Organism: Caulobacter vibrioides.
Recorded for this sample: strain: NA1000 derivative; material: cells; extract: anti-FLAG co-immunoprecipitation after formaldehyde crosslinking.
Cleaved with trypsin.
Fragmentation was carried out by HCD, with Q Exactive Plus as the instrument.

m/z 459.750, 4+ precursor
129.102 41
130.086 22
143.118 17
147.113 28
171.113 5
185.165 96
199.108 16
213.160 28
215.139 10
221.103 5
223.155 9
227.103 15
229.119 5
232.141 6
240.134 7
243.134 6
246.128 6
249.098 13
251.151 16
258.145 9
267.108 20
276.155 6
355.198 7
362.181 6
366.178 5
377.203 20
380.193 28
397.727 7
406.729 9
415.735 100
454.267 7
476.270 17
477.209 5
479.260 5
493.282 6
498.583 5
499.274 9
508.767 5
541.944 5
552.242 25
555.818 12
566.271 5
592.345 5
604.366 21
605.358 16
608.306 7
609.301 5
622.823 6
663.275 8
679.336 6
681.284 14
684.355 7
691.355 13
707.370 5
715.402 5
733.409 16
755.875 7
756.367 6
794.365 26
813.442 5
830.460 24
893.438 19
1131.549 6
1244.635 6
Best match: IVIEHLDADPEKVTEK, probability 0.99
Modifications: none | Bond coverage: 13 of 15 | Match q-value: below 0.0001 | Source protein: Acyl carrier protein (acpP, B8GVP4) | Protein positions: 11-26 | Protein's organism: Caulobacter vibrioides | Measured neutral mass: 1834.971 Da | Order not shown by the fragments: I1-V2, A8-D9
Labelled peaks: 415.735 (y7++) | 185.165 (a2) | 129.102 (y1-H2O) | 147.113 (y1) | 213.160 (b2) | 380.193 (int. IEH) | 830.460 (y7) | 130.086 (y1-NH3) | 604.366 (y5) | 267.108 (int. EH) | 377.203 (y3) | 476.270 (y4) | 733.409 (y6) | 199.108 (int. PE-CO) | 251.151 (int. HL) | 227.103 (int. PE) | 249.098 (int. EH-H2O) | 691.355 (y12++) | 215.139 (int. IE-CO) | 406.729 (y7-H2O++) | 223.155 (int. HL-CO) | 258.145 (y2-H2O) | 355.198 (int. PEK) | 684.355 (int. PEKVTE) | 755.875 (y13++) | 454.267 (int. PEKV) | 276.155 (y2) | 622.823 (y11++) | 1131.549 (y10) | 243.134 (int. IE) | 362.181 (int. IEH-H2O) | 1244.635 (y11) | 541.944 (y14+++) | 366.178 (int. HLD) | 592.345 (b5) | 813.442 (y7-NH3) | 715.402 (y6-H2O) | 508.767 (y9++) | 229.119 (int. LD) | 479.260 (int. VIEH)